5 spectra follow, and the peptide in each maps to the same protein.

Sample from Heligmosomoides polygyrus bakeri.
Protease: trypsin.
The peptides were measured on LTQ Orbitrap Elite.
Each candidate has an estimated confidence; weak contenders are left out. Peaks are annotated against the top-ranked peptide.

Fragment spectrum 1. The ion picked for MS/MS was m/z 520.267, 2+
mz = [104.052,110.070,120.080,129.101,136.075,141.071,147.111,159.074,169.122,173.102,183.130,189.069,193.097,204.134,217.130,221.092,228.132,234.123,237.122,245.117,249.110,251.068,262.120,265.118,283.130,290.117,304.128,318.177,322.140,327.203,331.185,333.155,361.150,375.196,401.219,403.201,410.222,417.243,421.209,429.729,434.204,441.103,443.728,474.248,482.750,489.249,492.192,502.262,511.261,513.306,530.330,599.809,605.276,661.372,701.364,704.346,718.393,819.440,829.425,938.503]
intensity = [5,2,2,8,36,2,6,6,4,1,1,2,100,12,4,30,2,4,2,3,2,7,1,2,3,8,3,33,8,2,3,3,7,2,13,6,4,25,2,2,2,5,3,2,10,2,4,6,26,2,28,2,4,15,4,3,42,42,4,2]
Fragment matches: 104.052 is Imm-M | 129.101 is y_1-H2O+ | 136.075 is Imm-Y | 147.111 is y_1+ | 189.069 is int GM | 193.097 is a_2+ | 204.134 is y_2+ | 221.092 is b_2+ | 237.122 is int YT-CO | 265.118 is int YT | 290.117 is int TGM | 304.128 is b_3-H2O+ | 318.177 is y_3+ | 322.140 is b_3+ | 327.203 is int LVN | 331.185 is y_6++ | 361.150 is b_4-H2O+ | 401.219 is y_8-H2O++ | 403.201 is int TGML | 410.222 is y_8++ | 417.243 is y_4+ | 482.750 is y_9-H2O++ | 492.192 is b_5-H2O+ | 511.261 is parent-H2O++ | 513.306 is y_5-NH3+ | 530.330 is y_5+ | 605.276 is b_6-H2O+ | 661.372 is y_6+ | 701.364 is y_7-NH3+ | 704.346 is b_7-H2O+ | 718.393 is y_7+ | 819.440 is y_8+
First choice: GYTGMLVNGK
Conf.: 99%

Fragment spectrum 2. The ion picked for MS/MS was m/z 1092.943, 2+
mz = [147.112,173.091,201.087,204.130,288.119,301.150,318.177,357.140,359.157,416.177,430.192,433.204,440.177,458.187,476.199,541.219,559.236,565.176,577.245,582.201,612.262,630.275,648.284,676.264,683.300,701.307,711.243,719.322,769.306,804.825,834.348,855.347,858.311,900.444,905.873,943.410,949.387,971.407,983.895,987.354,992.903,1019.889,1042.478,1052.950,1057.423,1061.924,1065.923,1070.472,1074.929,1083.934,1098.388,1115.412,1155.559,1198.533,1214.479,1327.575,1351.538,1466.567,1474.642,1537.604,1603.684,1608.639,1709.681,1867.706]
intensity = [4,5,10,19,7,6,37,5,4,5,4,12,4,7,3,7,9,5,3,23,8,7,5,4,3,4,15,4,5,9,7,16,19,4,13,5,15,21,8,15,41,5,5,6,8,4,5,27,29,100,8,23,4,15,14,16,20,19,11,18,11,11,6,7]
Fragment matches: 147.112 is y_1+ | 173.091 is a_2+ | 201.087 is b_2+ | 288.119 is b_3+ | 301.150 is y_3-NH3+ | 318.177 is y_3+ | 357.140 is b_4-H2O+ | 359.157 is int TAAD | 416.177 is y_4-NH3+ | 433.204 is y_4+ | 458.187 is b_5-H2O+ | 476.199 is b_5+ | 559.236 is b_6-H2O+ | 565.176 is y_5-NH3+ | 577.245 is b_6+ | 582.201 is y_5+ | 630.275 is b_7-H2O+ | 648.284 is b_7+ | 701.307 is b_8-H2O+ | 711.243 is y_6+ | 719.322 is b_8+ | 769.306 is y_13++ | 804.825 is y_14++ | 834.348 is b_9+ | 855.347 is y_15++ | 858.311 is y_7+ | 905.873 is y_16++ | 943.410 is a_10+ | 949.387 is y_17++ | 971.407 is b_10+ | 983.895 is y_18-H2O++ | 987.354 is y_8+ | 992.903 is y_18++ | 1019.889 is b_19++ | 1042.478 is a_11+ | 1057.423 is y_19++ | 1070.472 is b_11+ | 1083.934 is parent-H2O++ | 1098.388 is y_9-NH3+ | 1115.412 is y_9+ | 1198.533 is b_12+ | 1214.479 is y_10+ | 1327.575 is b_13+ | 1351.538 is y_11+ | 1466.567 is y_12+ | 1474.642 is b_14+ | 1537.604 is y_13+ | 1603.684 is b_15+ | 1608.639 is y_14+ | 1709.681 is y_15+ | 1867.706 is b_17+
First choice: AESSTTAADHVQEFEC(+45.99)DNGK
Conf.: 99%

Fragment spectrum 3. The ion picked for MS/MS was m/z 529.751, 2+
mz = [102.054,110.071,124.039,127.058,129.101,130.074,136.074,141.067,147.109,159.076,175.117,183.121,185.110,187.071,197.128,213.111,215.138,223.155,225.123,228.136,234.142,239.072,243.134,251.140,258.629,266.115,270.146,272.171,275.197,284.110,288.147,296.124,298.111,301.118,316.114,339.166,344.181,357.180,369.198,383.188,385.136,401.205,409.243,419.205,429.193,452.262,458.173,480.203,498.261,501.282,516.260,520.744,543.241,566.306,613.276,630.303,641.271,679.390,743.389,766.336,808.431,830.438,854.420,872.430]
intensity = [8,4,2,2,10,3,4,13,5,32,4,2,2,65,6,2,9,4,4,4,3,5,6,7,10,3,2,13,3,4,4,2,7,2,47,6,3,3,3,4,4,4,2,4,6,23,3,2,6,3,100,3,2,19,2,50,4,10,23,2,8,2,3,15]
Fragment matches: 102.054 is Imm-E | 159.076 is a_2+ | 175.117 is y_1+ | 187.071 is b_2+ | 215.138 is int EL-CO | 225.123 is int EL-H2O | 228.136 is int LN | 243.134 is int EL | 272.171 is y_2+ | 316.114 is b_3+ | 339.166 is int ELN-H2O | 357.180 is int ELN | 401.205 is a_4+ | 419.205 is y_3+ | 429.193 is b_4+ | 452.262 is y_4-CH4SO+ | 516.260 is y_4+ | 520.744 is parent-H2O++ | 543.241 is b_5+ | 566.306 is y_5-CH4SO+ | 613.276 is y_5-NH3+ | 630.303 is y_5+ | 679.390 is y_6-CH4SO+ | 743.389 is y_6+ | 808.431 is y_7-CH4SO+ | 854.420 is y_7-H2O+ | 872.430 is y_7+
First choice: GEELNPM(+15.99)PR
Conf.: 99%

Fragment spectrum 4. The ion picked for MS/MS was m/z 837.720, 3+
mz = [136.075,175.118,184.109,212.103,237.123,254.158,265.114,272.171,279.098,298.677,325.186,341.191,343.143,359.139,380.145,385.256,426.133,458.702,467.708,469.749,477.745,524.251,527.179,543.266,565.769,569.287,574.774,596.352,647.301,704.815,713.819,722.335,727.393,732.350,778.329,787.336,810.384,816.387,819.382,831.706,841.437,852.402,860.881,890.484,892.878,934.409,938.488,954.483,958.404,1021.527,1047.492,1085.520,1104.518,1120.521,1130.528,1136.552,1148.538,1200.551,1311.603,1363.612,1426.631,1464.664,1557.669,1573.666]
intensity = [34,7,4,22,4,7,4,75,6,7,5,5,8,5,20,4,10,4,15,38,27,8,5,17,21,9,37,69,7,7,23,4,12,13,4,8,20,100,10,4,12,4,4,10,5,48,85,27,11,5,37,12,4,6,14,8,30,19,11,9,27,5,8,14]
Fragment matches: 136.075 is Imm-Y | 175.118 is y_1+ | 184.109 is int PN-CO | 212.103 is int PN | 254.158 is b_2+ | 272.171 is y_2+ | 279.098 is int YD | 298.677 is y_5++ | 325.186 is int PNI | 341.191 is b_3+ | 343.143 is int PNM | 359.139 is int M(+15.99)PN | 380.145 is int TYD | 385.256 is y_3+ | 426.133 is int YDM(+15.99) | 458.702 is b_8-H2O++ | 467.708 is b_8++ | 469.749 is y_8++ | 524.251 is b_9++ | 527.179 is int TYDM(+15.99) | 543.266 is y_9++ | 565.769 is b_10-H2O++ | 569.287 is b_5+ | 574.774 is b_10++ | 596.352 is y_5+ | 647.301 is b_11-H2O++ | 704.815 is b_12-H2O++ | 713.819 is b_12++ | 727.393 is y_6+ | 732.350 is b_6+ | 778.329 is b_13-H2O++ | 787.336 is b_13++ | 816.387 is parent-CH4SO+++ | 819.382 is b_7+ | 841.437 is y_7+ | 892.878 is b_15++ | 934.409 is b_8+ | 938.488 is y_8+ | 958.404 is b_16++ | 1021.527 is y_9-CH4SO+ | 1047.492 is b_9+ | 1085.520 is y_9+ | 1130.528 is b_10-H2O+ | 1136.552 is y_10-CH4SO+ | 1148.538 is b_10+ | 1200.551 is y_10+ | 1311.603 is b_11+ | 1363.612 is y_11+ | 1426.631 is b_12+ | 1464.664 is y_12+ | 1573.666 is b_13+
First choice: RPSPMYSDITYDM(+15.99)PNMPNIPR
Conf.: 99%

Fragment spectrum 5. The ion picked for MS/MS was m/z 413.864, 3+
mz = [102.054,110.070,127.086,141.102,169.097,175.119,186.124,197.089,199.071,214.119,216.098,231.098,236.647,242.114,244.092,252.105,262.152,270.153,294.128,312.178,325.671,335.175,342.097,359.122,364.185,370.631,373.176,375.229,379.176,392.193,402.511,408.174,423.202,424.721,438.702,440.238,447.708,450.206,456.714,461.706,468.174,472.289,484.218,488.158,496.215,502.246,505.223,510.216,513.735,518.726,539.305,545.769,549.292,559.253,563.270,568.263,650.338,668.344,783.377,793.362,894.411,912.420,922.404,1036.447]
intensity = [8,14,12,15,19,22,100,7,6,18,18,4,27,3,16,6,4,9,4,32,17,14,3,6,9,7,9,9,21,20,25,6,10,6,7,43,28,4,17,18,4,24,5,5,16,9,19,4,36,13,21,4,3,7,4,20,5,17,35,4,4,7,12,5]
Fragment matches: 102.054 is Imm-E | 110.070 is Imm-H | 175.119 is y_1+ | 186.124 is a_2+ | 214.119 is b_2+ | 216.098 is int NE-CO | 244.092 is int NE | 312.178 is y_2+ | 325.671 is y_5-H2O++ | 359.122 is int NED | 392.193 is y_6++ | 440.238 is y_3+ | 447.708 is y_7-H2O++ | 456.714 is y_7++ | 505.223 is y_8-NH3++ | 513.735 is y_8++ | 539.305 is y_4+ | 563.270 is y_9++ | 650.338 is y_5-H2O+ | 668.344 is y_5+ | 783.377 is y_6+ | 894.411 is y_7-H2O+ | 912.420 is y_7+
First choice: NVNEDEVQHR
Conf.: 90%

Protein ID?
PHA domain (php-1, G3C8V5).

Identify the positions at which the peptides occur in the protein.
GYTGMLVNGK (31-40), RPSPMYSDITYDMPNMPNIPR (96-116), GEELNPMPR (188-196), NVNEDEVQHR (206-215), AESSTTAADHVQEFECDNGK (224-243).

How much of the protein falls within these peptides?
Coverage = 70/252 residues = 28%.